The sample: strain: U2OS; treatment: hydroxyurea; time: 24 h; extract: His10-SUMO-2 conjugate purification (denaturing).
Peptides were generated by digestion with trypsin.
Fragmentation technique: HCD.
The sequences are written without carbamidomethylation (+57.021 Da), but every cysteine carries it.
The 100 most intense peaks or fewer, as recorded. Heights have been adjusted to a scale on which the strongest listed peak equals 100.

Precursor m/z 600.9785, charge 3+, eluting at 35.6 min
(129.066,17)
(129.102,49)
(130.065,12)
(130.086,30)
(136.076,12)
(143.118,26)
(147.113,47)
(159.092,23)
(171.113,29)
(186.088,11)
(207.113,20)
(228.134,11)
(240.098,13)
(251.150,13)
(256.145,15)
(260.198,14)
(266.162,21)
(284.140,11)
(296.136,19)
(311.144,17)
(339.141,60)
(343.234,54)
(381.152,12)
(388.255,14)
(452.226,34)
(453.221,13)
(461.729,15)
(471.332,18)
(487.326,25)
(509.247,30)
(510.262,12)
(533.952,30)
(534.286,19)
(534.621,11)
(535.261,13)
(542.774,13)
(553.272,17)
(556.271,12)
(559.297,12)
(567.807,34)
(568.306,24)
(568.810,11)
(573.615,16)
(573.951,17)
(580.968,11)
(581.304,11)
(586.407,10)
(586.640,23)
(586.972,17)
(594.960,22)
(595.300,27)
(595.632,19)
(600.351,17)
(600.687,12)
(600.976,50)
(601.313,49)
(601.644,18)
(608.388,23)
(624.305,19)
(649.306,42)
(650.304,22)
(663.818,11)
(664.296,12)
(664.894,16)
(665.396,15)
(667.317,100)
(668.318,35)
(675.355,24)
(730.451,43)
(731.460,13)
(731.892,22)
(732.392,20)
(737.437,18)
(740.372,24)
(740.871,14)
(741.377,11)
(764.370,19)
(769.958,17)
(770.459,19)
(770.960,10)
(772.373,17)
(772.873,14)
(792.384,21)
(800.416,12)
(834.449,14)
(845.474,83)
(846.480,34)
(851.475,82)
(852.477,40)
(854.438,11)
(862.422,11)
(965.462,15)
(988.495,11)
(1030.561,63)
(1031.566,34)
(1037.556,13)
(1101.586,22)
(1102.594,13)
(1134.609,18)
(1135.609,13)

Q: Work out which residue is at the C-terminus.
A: The residue is lysine (K).

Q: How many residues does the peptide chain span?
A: It contains 15 residues.

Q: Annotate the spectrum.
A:
y1-H2O	129.102
y1-NH3	130.086
y1	147.113
Imm-W	159.092
internal HL	251.150
internal PW-CO	256.145
internal HK	266.162
internal PW	284.140
a3	311.144
b3	339.141
y3	343.234
internal NEH	381.152
b4	452.226
y4	471.332
internal NEHK	509.247
y13+++	533.952
y13+++ isotope	534.286
y13+++ 2nd isotope	534.621
b5-H2O	535.261
b5	553.272
y9-NH3++	559.297
y9++	567.807
y9++ isotope	568.306
y9++ 2nd isotope	568.810
precursor-NH3+++	595.300
precursor-NH3+++ isotope	595.632
precursor+++	600.976
precursor+++ isotope	601.313
precursor+++ 2nd isotope	601.644
y5	608.388
b6-H2O	649.306
b6-H2O isotope	650.304
b6	667.317
b6 isotope	668.318
y11++	675.355
y12++	731.892
y12++ isotope	732.392
y6	737.437
b7	764.370
internal PWNEHK	792.384
y7-NH3	834.449
y7	851.475
y7 isotope	852.477
y8	1037.556
y9	1134.609
y9 isotope	1135.609

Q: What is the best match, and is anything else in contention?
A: [Carbamyl]-SAHLTNPWNEHKPVK
Certainty: 0.99